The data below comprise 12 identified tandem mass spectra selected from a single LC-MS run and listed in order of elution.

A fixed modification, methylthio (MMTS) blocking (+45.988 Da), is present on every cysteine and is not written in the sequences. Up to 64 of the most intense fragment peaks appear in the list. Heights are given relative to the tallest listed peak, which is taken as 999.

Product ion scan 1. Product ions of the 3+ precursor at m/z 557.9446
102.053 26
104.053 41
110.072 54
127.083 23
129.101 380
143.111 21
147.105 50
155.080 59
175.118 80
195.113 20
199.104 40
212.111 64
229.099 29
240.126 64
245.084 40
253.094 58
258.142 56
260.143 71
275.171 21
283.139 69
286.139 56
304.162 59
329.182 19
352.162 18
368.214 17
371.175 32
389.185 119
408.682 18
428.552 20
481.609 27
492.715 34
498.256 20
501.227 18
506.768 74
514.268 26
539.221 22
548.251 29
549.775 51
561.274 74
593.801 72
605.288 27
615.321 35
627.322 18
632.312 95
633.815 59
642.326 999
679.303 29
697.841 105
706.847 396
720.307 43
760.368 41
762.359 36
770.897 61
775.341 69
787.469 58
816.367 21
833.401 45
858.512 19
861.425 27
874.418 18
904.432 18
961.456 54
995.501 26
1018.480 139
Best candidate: MKEPSSPSGRPQSQR (prob. 99%)
Calculated mass: 1670.8159 Da; Precursor mass error: -2.3 ppm; Species: Gallus gallus; Order not fixed by the main ion series: P7-R10, P11-Q14
Ion assignments: imm. M 104.053, y1 175.118, b2 260.143, b3-H2O 371.175, b3 389.185, y12(3+) 428.552, y9-NH3(2+) 498.256, y9(2+) 506.768, y14(3+) 514.268, y11(2+) 593.801, y5 615.321, y12-NH3(2+) 633.815, y12(2+) 642.326, y13-H2O(2+) 697.841, y13(2+) 706.847, y14(2+) 770.897, y9-NH3 995.501

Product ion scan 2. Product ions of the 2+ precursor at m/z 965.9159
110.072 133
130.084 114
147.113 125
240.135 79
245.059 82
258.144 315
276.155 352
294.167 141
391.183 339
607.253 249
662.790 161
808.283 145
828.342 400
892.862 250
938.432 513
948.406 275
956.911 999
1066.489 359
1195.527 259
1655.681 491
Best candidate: HREEESAVQEETDDEK (prob. 99%)
Calculated mass: 1929.8188 Da; Precursor mass error: -0.8 ppm; Order not fixed by the main ion series: H1-R2, E3-V8, T12-D13
Ion assignments: imm. H 110.072, y1-NH3 130.084, y1 147.113, y2-H2O 258.144, y2 276.155, b2 294.167, y3 391.183, y5 607.253, b11(2+) 662.790, b14(2+) 828.342, b15(2+) 892.862, b8 938.432, precursor-H2O(2+) 956.911, b9 1066.489, b10 1195.527, b14 1655.681

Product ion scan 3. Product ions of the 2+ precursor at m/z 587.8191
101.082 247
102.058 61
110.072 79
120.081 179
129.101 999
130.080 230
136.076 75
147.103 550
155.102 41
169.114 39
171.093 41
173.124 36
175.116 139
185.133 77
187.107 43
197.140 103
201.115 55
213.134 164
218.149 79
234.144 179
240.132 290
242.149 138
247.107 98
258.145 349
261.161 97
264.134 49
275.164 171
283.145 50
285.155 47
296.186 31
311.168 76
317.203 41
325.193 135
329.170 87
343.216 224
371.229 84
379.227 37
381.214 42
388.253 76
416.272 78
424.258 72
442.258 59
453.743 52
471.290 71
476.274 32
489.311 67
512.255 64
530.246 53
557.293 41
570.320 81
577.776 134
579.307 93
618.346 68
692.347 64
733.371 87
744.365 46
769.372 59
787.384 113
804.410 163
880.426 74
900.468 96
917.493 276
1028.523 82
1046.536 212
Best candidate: KELADETLQK (prob. 99%)
Calculated mass: 1173.6241 Da; Precursor mass error: -0.4 ppm; Species: Gallus gallus; Order not fixed by the main ion series: E6-T7
Ion assignments: y1-H2O 129.101, b2-H2O 240.132, b2 258.145, b3 371.229, y3 388.253, b4-H2O 424.258, y4-H2O 471.290, b5 557.293, precursor-NH3(2+) 579.307, y5 618.346, y6 733.371, b7-H2O 769.372, b7 787.384, y7 804.410, b8 900.468, y8 917.493, b9 1028.523, y9 1046.536

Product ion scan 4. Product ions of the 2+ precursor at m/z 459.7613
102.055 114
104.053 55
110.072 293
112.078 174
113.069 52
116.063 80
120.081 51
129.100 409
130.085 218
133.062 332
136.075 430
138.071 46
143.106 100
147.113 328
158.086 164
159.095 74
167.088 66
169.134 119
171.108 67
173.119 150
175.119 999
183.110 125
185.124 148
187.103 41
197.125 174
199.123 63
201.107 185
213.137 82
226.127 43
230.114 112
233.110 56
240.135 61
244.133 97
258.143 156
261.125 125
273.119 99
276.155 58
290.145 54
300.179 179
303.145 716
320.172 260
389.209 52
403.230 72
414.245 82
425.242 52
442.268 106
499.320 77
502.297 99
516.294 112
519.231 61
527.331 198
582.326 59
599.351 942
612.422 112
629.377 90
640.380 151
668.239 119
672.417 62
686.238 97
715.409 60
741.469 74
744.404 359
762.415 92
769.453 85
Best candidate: YRPVIDR (prob. 99%)
Calculated mass: 917.5083 Da; Precursor mass error: -0.3 ppm; Species: Gallus gallus; Order not fixed by the main ion series: Y1-R2
Ion assignments: imm. Y 136.075, y1 175.119, y2-NH3 273.119, y2 290.145, y5(2+) 300.179, b2-NH3 303.145, b2 320.172, y3 403.230, int(PVID) 425.242, y4 502.297, b4 516.294, y5-NH3 582.326, y5 599.351, b5 629.377, b6 744.404

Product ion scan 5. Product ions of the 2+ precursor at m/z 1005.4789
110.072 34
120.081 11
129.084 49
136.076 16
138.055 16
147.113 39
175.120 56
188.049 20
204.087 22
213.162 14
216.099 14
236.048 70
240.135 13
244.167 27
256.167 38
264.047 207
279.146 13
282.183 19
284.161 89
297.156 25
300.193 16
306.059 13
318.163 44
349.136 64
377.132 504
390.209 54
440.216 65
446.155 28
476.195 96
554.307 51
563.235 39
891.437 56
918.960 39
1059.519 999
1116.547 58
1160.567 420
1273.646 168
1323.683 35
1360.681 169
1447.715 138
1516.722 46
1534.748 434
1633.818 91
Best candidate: NCLVSSSLTPASNNSVQSR (prob. 90%)
Calculated mass: 2008.9306 Da; Precursor mass error: +6.3 ppm; Species: Gallus gallus; Order not fixed by the main ion series: N1-C2, P10-A11, S12-V16, Q17-S18
Ion assignments: y1 175.120, int(LV) 213.162, int(QS) 216.099, b2 264.047, int(LVS-H2O) 282.183, int(LVS) 300.193, a3 349.136, b3 377.132, y3 390.209, b4 476.195, b5 563.235, y8 891.437, y10 1059.519, y11 1160.567, y12 1273.646, y13 1360.681, y14 1447.715, y15-H2O 1516.722, y15 1534.748, y16 1633.818

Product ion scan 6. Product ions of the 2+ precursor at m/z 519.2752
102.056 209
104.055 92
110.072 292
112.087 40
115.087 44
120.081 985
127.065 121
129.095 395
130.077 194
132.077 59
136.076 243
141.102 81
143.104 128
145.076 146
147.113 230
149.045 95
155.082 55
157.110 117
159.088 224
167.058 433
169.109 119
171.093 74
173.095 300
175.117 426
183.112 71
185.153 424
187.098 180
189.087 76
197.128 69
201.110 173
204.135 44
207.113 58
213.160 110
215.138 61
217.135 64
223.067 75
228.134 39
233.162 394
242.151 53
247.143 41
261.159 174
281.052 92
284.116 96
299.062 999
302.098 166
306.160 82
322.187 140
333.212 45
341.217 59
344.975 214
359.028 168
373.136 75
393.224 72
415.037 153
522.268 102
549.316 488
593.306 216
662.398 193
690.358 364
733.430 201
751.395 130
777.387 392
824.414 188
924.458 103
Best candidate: LFSPAAEFR (prob. 99%)
Calculated mass: 1036.5342 Da; Precursor mass error: +1.6 ppm; Species: Gallus gallus; Order not fixed by the main ion series: A6-E7
Ion assignments: imm. E 102.056, imm. R-NH3 112.087, imm. F 120.081, y1-H2O 157.110, y1 175.117, a2 233.162, b2 261.159, y2 322.187, y4 522.268, y5 593.306, y6 690.358, y7 777.387, y8 924.458

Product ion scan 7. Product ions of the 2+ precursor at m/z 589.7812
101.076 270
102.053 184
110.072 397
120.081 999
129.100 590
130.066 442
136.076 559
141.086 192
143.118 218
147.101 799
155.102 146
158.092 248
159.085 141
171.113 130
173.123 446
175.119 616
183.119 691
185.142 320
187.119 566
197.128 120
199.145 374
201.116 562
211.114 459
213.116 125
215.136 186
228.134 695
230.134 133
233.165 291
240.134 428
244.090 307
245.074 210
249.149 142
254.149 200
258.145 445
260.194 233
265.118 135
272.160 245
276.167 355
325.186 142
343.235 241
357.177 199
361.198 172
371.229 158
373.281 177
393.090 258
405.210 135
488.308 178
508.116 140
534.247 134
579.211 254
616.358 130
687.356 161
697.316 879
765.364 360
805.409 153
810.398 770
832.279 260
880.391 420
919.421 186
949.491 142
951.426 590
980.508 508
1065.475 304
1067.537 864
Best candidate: LNADCQDLLK (prob. 90%)
Calculated mass: 1177.5471 Da; Precursor mass error: +0.6 ppm; Species: Gallus gallus; Order not fixed by the main ion series: C5-Q6, L9-K10
Ion assignments: b2 228.134, y2 260.194, y3 373.281, y4 488.308, y6 765.364, y7 880.391, y8 951.426, y9 1065.475

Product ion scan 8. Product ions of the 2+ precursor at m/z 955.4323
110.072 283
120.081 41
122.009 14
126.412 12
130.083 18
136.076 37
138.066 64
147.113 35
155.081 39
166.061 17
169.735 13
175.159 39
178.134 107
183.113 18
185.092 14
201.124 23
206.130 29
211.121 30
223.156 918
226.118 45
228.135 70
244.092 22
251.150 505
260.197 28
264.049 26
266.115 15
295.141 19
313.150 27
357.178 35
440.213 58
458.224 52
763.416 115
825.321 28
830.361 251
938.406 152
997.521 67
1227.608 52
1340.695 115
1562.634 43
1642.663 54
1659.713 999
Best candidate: HIPGASFFDIEECRDK (prob. 90%)
Calculated mass: 1908.8499 Da; Precursor mass error: +0.1 ppm; Species: Gallus gallus; Order not fixed by the main ion series: H1-I2, P3-D9, E11-D15
Ion assignments: imm. H 110.072, imm. F 120.081, y1 147.113, int(PG) 155.081, a2 223.156, int(PGA) 226.118, b2 251.150, int(FF) 295.141, int(PGAS) 313.150, y6 825.321, y14(2+) 830.361, y7 938.406, y14 1659.713

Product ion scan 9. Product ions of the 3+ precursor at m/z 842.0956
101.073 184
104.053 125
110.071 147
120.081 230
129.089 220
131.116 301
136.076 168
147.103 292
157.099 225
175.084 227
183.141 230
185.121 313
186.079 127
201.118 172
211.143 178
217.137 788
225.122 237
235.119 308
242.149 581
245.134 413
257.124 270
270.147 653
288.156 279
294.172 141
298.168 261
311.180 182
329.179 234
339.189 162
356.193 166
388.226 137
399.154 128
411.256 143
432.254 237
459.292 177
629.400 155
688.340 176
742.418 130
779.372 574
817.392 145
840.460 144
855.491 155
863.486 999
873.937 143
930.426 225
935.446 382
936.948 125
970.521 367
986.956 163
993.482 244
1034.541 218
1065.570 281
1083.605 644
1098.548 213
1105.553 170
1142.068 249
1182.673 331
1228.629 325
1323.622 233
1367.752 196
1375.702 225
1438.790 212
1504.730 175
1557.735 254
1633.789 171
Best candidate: LQSPIISIDPHSMAVAPGEDATFK (prob. 90%)
Calculated mass: 2523.2679 Da; Precursor mass error: -1.2 ppm; Order not fixed by the main ion series: L1-Q2, P4-I5, S7-D9, P10-H11, S12-M13, A14-V15, A16-K24
Ion assignments: imm. M 104.053, imm. H 110.071, imm. F 120.081, b2-NH3 225.122, b2 242.149, b3 329.179, int(SPII) 411.256, y15(2+) 779.372, y9 935.446, y18(2+) 936.948, y19(2+) 993.482, y21(2+) 1098.548, y11 1105.553, y22(2+) 1142.068, y13 1323.622, y15 1557.735

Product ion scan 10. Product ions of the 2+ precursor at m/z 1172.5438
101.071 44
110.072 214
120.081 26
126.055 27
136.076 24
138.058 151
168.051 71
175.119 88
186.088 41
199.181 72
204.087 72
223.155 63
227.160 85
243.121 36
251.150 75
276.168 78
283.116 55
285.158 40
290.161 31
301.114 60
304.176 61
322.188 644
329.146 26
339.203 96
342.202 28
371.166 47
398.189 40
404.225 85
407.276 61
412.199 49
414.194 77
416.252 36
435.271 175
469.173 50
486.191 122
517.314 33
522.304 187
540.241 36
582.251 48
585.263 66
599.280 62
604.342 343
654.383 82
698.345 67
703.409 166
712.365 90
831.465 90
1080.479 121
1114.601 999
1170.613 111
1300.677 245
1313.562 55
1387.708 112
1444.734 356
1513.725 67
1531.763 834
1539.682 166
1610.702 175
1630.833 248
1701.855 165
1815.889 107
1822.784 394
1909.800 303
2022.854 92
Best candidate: ALHISPDAPEWQVCSFEVNR (prob. 90%)
Calculated mass: 2343.0776 Da; Precursor mass error: -2.0 ppm; Order not fixed by the main ion series: A1-L2, P6-D7, P9-E10, W11-V13, C14-N19
Ion assignments: imm. Q 101.071, imm. H 110.072, imm. F 120.081, y1 175.119, b3-H2O 304.176, b3 322.188, a4 407.276, b4 435.271, b5 522.304, y18(2+) 1080.479, y10 1313.562, b13 1444.734, y12 1539.682, y13 1610.702, y15 1822.784, y16 1909.800

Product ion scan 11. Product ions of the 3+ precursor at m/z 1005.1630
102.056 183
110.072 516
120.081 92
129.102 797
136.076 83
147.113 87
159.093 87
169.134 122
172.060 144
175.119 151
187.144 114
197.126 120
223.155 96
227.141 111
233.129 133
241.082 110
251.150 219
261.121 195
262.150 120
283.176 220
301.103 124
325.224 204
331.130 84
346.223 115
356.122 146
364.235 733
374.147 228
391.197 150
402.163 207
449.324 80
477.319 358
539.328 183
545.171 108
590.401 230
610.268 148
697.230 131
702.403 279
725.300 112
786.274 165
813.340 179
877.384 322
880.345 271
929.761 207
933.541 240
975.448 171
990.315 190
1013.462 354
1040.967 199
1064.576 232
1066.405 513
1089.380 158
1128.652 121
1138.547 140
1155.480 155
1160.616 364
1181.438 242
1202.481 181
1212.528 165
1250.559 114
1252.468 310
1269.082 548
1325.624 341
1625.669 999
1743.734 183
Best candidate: LLHLLLDDMPVKPYLADGEGGMEDESR (prob. 99%)
Calculated mass: 3012.4573 Da; Precursor mass error: +3.3 ppm; Species: Gallus gallus; Order not fixed by the main ion series: L1-H3, L6-D8, P10-V11, P13-L15, G18-E19, G20-D24
Ion assignments: imm. E 102.056, imm. H 110.072, imm. Y 136.076, int(PV-CO) 169.134, y1 175.119, int(PV) 197.126, int(LH-CO) 223.155, int(PY-CO) 233.129, int(LH) 251.150, int(PY) 261.121, y2 262.150, int(PVK) 325.224, b3-H2O 346.223, b3 364.235, y3 391.197, a4 449.324, b4 477.319, b5 590.401, y15(2+) 813.340, y16(2+) 877.384, y8 880.345, b8 933.541, y18(2+) 975.448, y19(2+) 1040.967, b9 1064.576, y10 1066.405, y11 1181.438, y22(2+) 1212.528, y12 1252.468, y23(2+) 1269.082, y24(2+) 1325.624, y15 1625.669

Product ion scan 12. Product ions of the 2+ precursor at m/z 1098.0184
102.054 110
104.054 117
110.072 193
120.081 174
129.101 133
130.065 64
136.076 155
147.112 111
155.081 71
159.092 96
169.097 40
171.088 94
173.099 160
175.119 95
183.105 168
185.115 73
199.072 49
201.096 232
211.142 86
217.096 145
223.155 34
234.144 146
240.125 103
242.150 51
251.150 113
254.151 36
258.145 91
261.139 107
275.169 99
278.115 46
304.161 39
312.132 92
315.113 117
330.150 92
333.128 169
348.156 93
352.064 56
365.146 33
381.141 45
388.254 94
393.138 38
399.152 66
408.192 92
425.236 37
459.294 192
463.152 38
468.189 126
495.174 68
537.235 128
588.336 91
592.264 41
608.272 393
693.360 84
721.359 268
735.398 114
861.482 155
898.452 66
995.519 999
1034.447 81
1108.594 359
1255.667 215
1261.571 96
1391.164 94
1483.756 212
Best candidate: MSNYDTDLFLPYFEAIQK (prob. 99%)
Calculated mass: 2194.0293 Da; Precursor mass error: -3.2 ppm; Order not fixed by the main ion series: M1-N3, Y4-T6, D7-L8
Ion assignments: imm. E 102.054, imm. M 104.054, imm. F 120.081, y1-H2O 129.101, imm. Y 136.076, y1 147.112, int(LP) 211.142, int(IQ) 242.150, y2-NH3 258.145, y2 275.169, b3-H2O 315.113, b3 333.128, int(FEA) 348.156, int(SNY) 365.146, y3 388.254, int(NYD) 393.138, int(PYF) 408.192, y4 459.294, int(YDTD) 495.174, int(PYFE) 537.235, y5 588.336, int(PYFEA) 608.272, y6 735.398, y7 898.452, y8 995.519, y9 1108.594, y10 1255.667, y12 1483.756

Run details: This sample is of Gallus gallus origin. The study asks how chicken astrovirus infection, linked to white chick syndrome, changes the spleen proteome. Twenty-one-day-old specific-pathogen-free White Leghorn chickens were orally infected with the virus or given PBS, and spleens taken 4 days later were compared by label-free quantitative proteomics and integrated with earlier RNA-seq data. Sample details: strain: specific-pathogen-free White Leghorn; material: spleen; time: 4 days post-infection. Proteolysis was carried out with trypsin. The instrument was Q Exactive.